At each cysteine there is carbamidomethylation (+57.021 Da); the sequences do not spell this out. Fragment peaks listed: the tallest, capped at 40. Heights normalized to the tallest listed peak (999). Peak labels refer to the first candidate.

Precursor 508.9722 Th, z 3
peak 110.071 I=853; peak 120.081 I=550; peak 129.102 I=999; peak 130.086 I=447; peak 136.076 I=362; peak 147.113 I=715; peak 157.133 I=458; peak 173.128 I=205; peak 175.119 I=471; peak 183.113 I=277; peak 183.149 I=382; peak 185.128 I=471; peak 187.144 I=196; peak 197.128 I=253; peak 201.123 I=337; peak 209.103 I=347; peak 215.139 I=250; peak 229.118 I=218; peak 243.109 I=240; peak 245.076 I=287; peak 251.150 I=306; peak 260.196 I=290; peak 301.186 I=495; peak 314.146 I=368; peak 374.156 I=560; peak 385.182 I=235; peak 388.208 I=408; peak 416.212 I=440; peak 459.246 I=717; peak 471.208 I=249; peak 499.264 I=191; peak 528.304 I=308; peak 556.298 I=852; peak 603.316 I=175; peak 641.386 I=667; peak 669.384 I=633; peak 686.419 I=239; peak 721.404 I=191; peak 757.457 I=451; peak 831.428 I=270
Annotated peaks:
147.113 → y1 +K
260.196 → y2 +L
187.144 → y3²⁺ +L
686.419 → y6 +NQA
757.457 → y7 +A
251.150 → b2 +IH
388.208 → b3 +H
459.246 → b4 +A
556.298 → b5 +P
669.384 → b6 +I
129.102 → y1-H2O
130.086 → y1-NH3
528.304 → a5
641.386 → a6
314.146 → int(ANQ)
385.182 → int(ANQA)
110.071 → imm. H
Match: IHHAPIVANQALLK
Assignment confidence: toss-up
Alternatives: IHHAPLVANQALLK (toss-up)

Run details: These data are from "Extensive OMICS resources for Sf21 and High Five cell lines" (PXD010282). Species in the dataset: Spodoptera frugiperda and Trichoplusia ni. Conditions of this sample: strain: Sf21; material: cells; extract: tryptic peptides, high pH reversed-phase prefractionated; method: MaxQuant Andromeda peak list, HCD FTMS. Digest: trypsin. Processing: isotope clusters collapsed and converted to charge 1; other peaks left as measured.